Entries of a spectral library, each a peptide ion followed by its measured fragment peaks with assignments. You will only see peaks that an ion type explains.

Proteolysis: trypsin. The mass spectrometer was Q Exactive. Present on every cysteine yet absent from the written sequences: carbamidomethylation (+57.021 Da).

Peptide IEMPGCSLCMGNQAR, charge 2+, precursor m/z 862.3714
155.081 (6) = int PG
175.117 (15) = y1
215.138 (40) = a2
243.132 (93) = b2
246.154 (5) = y2
286.121 (4) = int MPG
315.109 (22) = int PGC
361.151 (4) = int CSL
374.214 (4) = y3
402.142 (7) = int PGCS
515.226 (5) = int PGCSL
528.242 (4) = b5
545.278 (26) = y5
675.784 (100) = y12^2+
741.304 (20) = y13^2+
836.342 (49) = y7
949.430 (21) = y8
1036.459 (40) = y9
1196.479 (20) = y10
1253.509 (36) = y11
1350.561 (93) = y12
Conf.: 99%